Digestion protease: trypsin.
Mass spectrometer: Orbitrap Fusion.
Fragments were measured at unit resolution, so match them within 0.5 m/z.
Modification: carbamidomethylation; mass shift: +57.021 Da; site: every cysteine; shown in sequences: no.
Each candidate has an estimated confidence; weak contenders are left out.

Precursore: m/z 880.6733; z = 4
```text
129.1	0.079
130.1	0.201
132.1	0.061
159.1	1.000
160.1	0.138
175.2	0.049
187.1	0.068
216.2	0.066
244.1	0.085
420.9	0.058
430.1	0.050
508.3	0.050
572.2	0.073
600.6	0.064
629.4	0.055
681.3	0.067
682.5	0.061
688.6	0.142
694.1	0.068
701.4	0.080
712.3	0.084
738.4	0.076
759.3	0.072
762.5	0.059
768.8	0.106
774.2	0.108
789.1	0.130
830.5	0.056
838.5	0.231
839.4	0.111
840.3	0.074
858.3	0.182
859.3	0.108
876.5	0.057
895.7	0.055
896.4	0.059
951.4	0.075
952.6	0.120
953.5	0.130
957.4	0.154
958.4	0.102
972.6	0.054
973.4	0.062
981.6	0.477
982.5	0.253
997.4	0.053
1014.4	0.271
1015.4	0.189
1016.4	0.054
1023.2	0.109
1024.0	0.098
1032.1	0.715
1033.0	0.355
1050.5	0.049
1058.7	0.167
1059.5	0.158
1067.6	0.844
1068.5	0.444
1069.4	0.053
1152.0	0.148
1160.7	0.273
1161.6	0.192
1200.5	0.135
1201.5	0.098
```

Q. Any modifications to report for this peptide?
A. None to report.

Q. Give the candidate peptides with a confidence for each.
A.
1. KVNSNESVVGWWATGNDVTNHSSVIHEYYAR 99%

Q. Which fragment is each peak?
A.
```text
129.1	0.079 unassigned
130.1	0.201 unassigned
132.1	0.061 unassigned
159.1	1.000 immonium W
160.1	0.138 unassigned
175.2	0.049 y1+
187.1	0.068 unassigned
216.2	0.066 unassigned
244.1	0.085 unassigned
420.9	0.058 unassigned
430.1	0.050 unassigned
508.3	0.050 unassigned
572.2	0.073 y4+
600.6	0.064 b11++
629.4	0.055 unassigned
681.3	0.067 y11++
682.5	0.061 unassigned
688.6	0.142 y18+++
694.1	0.068 unassigned
701.4	0.080 y5+
712.3	0.084 y19+++
738.4	0.076 y12++
759.3	0.072 b7+
762.5	0.059 unassigned
768.8	0.106 unassigned
774.2	0.108 y20+++
789.1	0.130 y13++ or b22-H2O+++
830.5	0.056 unassigned
838.5	0.231 y6+ or y14++
839.4	0.111 unassigned
840.3	0.074 unassigned
858.3	0.182 b8+
859.3	0.108 b8+ isotope
876.5	0.057 unassigned
895.7	0.055 unassigned
896.4	0.059 unassigned
951.4	0.075 y7+
952.6	0.120 unassigned
953.5	0.130 unassigned
957.4	0.154 b9+
958.4	0.102 b9+ isotope
972.6	0.054 unassigned
973.4	0.062 unassigned
981.6	0.477 y17++
982.5	0.253 unassigned
997.4	0.053 b10-NH3+
1014.4	0.271 b10+
1015.4	0.189 b10+ isotope
1016.4	0.054 unassigned
1023.2	0.109 b19++
1024.0	0.098 unassigned
1032.1	0.715 y18++
1033.0	0.355 unassigned
1050.5	0.049 y8+
1058.7	0.167 y19-H2O++
1059.5	0.158 unassigned
1067.6	0.844 y19++
1068.5	0.444 unassigned
1069.4	0.053 unassigned
1152.0	0.148 unassigned
1160.7	0.273 y20++
1161.6	0.192 unassigned
1200.5	0.135 b11+
1201.5	0.098 b11+ isotope
```

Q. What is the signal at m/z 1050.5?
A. What appears at m/z 1050.5 is y8+, namely the last 8 residues (VIHEYYAR), charge 1+.

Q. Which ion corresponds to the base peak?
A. m/z 159.1 is identified as immonium W, representing the immonium ion of tryptophan.

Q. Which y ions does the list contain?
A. y1, y4, y5, y7, y8, y11, y12, y17, y18, y19 and y20.